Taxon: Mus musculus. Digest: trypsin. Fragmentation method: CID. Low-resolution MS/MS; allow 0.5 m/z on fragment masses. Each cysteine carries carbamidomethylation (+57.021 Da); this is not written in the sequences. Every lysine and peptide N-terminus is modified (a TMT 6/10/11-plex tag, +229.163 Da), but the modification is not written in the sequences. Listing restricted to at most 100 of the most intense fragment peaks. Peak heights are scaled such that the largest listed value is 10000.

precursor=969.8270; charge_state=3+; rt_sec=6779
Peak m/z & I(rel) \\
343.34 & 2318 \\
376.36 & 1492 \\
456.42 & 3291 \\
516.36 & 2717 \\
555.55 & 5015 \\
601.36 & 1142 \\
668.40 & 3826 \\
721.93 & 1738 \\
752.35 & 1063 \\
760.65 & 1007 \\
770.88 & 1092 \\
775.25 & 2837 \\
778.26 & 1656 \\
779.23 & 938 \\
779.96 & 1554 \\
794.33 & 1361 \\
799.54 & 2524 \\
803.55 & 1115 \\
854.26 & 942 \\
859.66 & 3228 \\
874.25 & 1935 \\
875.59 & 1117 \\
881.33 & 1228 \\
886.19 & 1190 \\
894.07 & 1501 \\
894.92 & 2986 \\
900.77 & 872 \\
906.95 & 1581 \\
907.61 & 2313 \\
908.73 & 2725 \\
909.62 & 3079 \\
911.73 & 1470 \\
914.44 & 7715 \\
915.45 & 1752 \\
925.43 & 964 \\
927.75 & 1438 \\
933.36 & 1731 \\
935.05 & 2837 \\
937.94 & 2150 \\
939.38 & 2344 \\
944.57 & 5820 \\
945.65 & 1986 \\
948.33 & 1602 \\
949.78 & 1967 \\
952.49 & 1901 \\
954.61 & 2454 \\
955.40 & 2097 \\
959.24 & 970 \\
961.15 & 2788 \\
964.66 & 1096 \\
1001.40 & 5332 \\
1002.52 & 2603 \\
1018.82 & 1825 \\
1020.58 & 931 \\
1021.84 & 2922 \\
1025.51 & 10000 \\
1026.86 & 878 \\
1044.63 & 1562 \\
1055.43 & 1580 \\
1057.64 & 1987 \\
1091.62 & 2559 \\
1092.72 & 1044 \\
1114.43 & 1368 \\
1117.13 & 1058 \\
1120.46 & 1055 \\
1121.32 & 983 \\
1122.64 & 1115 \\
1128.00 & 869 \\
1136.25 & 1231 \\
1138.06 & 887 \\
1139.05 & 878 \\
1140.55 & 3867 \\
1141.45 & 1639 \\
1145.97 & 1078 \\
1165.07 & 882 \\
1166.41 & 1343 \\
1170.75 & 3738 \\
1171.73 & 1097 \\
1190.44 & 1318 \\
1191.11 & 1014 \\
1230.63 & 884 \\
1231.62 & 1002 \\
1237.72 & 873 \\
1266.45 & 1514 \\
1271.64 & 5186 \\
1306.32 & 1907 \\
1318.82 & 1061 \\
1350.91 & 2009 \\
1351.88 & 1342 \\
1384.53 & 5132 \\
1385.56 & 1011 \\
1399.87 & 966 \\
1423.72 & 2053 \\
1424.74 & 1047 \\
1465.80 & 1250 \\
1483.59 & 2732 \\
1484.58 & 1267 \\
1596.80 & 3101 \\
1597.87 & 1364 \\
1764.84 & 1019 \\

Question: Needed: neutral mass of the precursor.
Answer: The expression (m/z − 1.00728) × 3 evaluates to 2906.459 Da.

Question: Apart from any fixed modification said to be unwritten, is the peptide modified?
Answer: No.

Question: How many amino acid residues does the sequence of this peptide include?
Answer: Number of residues: 24.

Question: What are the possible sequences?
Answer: TAAQMAAFVGQHDCVAIINNFFPR
Estimated confidence: very strong, 99%

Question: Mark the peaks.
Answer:
- y6, 794.33
- y7, 907.61
- y8, 1020.58
- y9, 1091.62
- y12, 1465.80
- y15++, 894.92
- b4, 601.36
- b6, 803.55
- b9, 1120.46
- b12++, 721.93
- b14++, 859.66
- b17++, 1001.40
- b18++, 1057.64
- b19++, 1114.43
- b22++, 1318.82
- y9 isotope, 1092.72